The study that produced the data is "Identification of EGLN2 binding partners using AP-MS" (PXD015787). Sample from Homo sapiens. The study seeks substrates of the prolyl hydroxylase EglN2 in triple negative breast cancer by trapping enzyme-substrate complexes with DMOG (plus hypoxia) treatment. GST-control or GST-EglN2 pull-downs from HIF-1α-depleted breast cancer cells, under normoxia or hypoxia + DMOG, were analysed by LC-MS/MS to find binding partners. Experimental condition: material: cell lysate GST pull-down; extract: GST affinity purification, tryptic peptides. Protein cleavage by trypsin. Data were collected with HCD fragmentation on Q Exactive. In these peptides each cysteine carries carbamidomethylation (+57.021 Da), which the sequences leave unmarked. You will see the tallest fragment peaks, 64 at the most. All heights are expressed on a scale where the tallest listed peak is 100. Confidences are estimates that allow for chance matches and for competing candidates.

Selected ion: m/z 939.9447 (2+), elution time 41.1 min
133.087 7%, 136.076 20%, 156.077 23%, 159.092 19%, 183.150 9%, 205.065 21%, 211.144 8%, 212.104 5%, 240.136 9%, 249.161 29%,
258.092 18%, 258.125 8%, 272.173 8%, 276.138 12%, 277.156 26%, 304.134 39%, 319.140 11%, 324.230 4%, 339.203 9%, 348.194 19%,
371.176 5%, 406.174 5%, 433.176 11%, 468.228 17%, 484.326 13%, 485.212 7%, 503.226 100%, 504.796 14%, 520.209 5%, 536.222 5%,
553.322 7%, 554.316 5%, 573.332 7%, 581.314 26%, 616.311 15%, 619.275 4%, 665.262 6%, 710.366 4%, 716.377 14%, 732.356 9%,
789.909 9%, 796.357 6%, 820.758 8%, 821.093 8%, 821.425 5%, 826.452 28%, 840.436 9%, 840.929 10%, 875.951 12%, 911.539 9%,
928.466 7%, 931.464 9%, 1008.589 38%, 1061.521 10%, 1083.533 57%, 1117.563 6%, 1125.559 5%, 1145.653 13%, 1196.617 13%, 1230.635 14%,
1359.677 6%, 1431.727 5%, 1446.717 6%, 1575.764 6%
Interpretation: M[Oxidation]GVESYLPCPLLPSYH
Chance of being right: 0.99
PTMs: oxidation on M1; Chemical formula: C85H127N19O25S2; Calculated mass: 1877.8692 Da; Explained intensity: 64%; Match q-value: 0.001; From protein: Prolyl hydroxylase EGLN2 (EGLN2, Q96KS0); Termini: one end was not made by the enzyme; Residues the ladder does not order: M1-G2, P8-C9, P10-L11
Annotation:
| m/z | ion |
|---|---|
| 503.226 | y4 |
| 1083.533 | y9 |
| 304.134 | b3 |
| 249.161 | int(YL-CO) |
| 826.452 | y7 |
| 277.156 | int(YL) |
| 581.314 | int(PCPLL) |
| 156.077 | y1 |
| 205.065 | b2 |
| 136.076 | imm Y |
| 258.092 | int(PC) |
| 468.228 | int(LPCP) |
| 616.311 | y5 |
| 1196.617 | y10 |
| 276.138 | a3 |
| 319.140 | y2 |
| 433.176 | b4 |
| 240.136 | b3-CH4SO |
| 183.150 | int(LP-CO) |
| 732.356 | b7-CH4SO |
| 211.144 | int(LP) |
| 485.212 | y4-H2O |
| 1575.764 | y13 |
| 1359.677 | y11 |
| 1446.717 | y12 |
| 665.262 | b6-H2O |
| 796.357 | b7 |
| 406.174 | y3 |
| 371.176 | int(LPC) |
| 520.209 | b5 |
| 324.230 | int(PLL) |
| 619.275 | b6-CH4SO |